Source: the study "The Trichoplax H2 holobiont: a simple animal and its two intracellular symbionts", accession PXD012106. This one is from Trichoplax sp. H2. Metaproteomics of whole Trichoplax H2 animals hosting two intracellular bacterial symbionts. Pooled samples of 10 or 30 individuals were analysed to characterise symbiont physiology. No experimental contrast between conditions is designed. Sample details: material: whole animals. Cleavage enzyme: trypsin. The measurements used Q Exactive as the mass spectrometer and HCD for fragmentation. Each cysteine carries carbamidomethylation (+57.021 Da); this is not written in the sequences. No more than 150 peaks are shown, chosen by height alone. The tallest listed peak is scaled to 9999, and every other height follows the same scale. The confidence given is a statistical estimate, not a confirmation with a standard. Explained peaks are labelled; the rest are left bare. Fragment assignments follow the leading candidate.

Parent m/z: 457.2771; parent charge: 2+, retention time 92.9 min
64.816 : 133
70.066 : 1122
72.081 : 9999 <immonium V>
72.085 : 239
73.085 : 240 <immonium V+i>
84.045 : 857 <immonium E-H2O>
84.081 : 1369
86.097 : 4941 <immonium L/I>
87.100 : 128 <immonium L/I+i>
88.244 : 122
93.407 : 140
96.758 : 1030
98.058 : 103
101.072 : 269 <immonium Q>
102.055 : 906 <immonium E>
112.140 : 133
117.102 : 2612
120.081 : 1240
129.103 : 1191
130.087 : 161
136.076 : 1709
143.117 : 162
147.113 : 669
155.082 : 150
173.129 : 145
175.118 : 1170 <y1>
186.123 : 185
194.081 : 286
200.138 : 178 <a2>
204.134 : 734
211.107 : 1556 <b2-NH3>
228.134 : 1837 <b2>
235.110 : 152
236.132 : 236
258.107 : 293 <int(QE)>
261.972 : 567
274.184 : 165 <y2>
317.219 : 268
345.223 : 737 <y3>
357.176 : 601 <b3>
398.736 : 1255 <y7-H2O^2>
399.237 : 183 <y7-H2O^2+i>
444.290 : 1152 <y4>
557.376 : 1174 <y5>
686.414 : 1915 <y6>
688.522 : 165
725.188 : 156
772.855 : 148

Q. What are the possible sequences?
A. VQEIVAVR, 0.99

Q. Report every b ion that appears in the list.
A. b2 and b3.

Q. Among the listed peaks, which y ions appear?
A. y1, y2, y3, y4, y5 and y6.

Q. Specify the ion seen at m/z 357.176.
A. The peak at m/z 357.176 comes from b3, that is, the first 3 residues (VQE), charge 1+.

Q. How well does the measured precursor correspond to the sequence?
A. Compared with the calculated m/z (457.2769), the error amounts to +0.4 ppm.